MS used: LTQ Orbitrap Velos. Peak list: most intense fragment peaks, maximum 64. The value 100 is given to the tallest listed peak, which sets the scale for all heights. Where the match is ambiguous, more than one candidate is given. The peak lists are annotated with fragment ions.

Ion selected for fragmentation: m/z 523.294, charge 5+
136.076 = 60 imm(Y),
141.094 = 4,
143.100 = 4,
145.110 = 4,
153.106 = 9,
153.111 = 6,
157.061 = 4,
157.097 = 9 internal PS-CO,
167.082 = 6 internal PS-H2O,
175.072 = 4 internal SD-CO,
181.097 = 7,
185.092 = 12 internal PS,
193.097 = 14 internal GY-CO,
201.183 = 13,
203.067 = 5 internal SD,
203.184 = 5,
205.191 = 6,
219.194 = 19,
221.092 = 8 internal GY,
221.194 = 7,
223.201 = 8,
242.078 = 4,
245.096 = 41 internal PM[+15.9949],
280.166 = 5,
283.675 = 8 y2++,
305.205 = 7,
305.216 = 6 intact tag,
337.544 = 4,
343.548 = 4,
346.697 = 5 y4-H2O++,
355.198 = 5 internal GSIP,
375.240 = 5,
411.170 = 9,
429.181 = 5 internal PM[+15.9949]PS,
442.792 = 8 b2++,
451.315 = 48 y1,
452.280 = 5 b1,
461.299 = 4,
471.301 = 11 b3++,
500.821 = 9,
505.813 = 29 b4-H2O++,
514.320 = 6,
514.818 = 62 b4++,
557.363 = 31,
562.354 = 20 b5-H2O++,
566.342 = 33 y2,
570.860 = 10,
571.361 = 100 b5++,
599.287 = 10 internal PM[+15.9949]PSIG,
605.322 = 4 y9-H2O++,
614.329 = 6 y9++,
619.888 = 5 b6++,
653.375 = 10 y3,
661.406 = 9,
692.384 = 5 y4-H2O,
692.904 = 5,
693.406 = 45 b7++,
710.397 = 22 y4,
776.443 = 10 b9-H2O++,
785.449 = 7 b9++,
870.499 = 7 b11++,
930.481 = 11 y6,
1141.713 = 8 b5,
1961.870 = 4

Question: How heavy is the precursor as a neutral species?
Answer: 2611.434 Da [(m/z − 1.00728) × 5].

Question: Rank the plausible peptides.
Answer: [+304.2054]-FK[+304.2054]GSIPM[+15.9949]PSIGYGSDK[+304.2054] (0.98)

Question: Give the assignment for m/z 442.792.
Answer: m/z: 442.792 | Ion: b2++ | Description: the first 2 residues (FK), charge 2+

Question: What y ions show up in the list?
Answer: y1, y2, y3, y4, y6 and y9.

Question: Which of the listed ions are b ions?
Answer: b1, b2, b3, b4, b5, b6, b7, b9 and b11.